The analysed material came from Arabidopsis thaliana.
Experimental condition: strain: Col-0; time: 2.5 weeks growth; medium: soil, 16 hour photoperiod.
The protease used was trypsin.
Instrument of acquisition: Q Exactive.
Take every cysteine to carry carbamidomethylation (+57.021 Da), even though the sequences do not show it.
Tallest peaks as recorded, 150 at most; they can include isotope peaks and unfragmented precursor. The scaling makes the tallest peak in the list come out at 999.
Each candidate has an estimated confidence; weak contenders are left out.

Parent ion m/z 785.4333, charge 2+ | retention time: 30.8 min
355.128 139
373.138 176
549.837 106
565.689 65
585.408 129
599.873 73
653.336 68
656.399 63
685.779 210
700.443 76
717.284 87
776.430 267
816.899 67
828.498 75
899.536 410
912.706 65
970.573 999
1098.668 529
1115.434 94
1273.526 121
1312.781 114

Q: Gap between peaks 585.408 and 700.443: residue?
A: The two peaks differ by 115.035; this matches aspartate (D), residue mass 115.027.

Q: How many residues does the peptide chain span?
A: The peptide has 14 residues.

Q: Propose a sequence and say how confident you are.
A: EENVKAAQDILLAR
Assignment confidence: 0.99

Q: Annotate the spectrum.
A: 355.128 b3-H2O, 373.138 b3, 549.837 y10²⁺, 585.408 y5, 653.336 b6-H2O, 656.399 y12²⁺, 700.443 y6, 776.430 prec-H2O²⁺, 828.498 y7, 899.536 y8, 970.573 y9, 1098.668 y10

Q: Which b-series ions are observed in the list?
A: b3.